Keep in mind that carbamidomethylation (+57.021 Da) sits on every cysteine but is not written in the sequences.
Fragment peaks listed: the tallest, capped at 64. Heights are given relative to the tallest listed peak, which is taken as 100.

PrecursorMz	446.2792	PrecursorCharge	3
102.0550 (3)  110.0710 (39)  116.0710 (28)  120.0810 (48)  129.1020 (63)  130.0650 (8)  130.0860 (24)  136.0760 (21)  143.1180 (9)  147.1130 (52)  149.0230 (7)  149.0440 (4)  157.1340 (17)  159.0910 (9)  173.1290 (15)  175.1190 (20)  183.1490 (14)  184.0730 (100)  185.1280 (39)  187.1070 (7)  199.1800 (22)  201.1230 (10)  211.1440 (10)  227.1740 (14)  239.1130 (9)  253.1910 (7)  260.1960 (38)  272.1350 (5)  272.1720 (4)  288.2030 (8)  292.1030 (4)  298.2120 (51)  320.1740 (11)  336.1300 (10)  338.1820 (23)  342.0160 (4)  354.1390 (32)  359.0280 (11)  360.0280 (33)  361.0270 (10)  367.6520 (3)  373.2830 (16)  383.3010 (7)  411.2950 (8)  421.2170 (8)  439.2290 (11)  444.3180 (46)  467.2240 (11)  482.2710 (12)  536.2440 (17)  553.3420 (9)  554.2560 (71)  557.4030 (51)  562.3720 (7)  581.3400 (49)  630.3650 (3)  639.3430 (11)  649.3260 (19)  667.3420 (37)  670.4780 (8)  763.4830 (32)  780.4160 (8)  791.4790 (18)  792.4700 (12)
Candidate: TVHTDILLALIK [99%]
Calculated monoisotopic mass: 1335.8126 Da
Precursor error: +2.4 ppm
Intensity explained: 52%
Backbone bonds with an ion: 10 of 11
Source protein: RNA helicase (NCU08928, Q1K6T1)
Residues: 398-409
Neutral mass: 1335.816 Da
Residues the ladder does not order: T1-V2
Assignments: imm. H at 110.0710; y1-H2O at 129.1020; y1-NH3 at 130.0860; y1 at 147.1130; a2 at 173.1290; b2 at 201.1230; y2 at 260.1960; LLA internal at 298.2120; b3-H2O at 320.1740; HTD-H2O internal at 336.1300; b3 at 338.1820; HTD internal at 354.1390; y3 at 373.2830; ILLA internal at 411.2950; b4-H2O at 421.2170; b4 at 439.2290; y4 at 444.3180; HTDI internal at 467.2240; b5-H2O at 536.2440; b5 at 554.2560; y5 at 557.4030; a6 at 639.3430; b6-H2O at 649.3260; b6 at 667.3420; y6 at 670.4780; b7 at 780.4160

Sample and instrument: This sample is of Neurospora crassa origin. Recorded for this sample: strain: FGSC 2489; genotype: wild type; medium: Vogel's salts, pre-grown on 2% sucrose; treatment: glucomannodextrins; dose: 2 mM; time: 2 minute. Proteolysis was carried out with trypsin. Acquired on Q Exactive.